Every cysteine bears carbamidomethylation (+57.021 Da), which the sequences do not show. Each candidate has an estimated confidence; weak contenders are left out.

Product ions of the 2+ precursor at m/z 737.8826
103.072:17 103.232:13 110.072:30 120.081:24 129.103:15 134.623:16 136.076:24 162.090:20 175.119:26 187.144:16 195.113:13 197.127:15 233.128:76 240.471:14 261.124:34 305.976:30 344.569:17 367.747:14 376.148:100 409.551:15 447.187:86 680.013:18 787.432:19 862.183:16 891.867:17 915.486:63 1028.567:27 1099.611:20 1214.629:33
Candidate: [Delta:H(2)C(2)]-YADALQEIIQER
Match probability: 85%
Precursor error: +2.9 ppm
Backbone bonds with an ion: 6 of 11
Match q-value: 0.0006
Protein: Sulfide:quinone oxidoreductase, mitochondrial (SQOR, Q9Y6N5)
Fragment annotation: [(136.08, "Y immonium"), (162.09, "a1"), (175.12, "y1"), (233.13, "a2"), (261.12, "b2"), (376.15, "b3"), (447.19, "b4"), (787.43, "y6"), (915.49, "y7"), (1028.57, "y8"), (1099.61, "y9"), (1214.63, "y10")]

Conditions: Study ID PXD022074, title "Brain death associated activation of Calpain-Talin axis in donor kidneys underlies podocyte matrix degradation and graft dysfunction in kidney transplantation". The analysed material came from Homo sapiens. Sample conditions: run type: fraction series; material: kidney cortex biopsy, pooled; fraction: gel slice 14. Proteolysis: trypsin. Spectrometer: Q Exactive HF.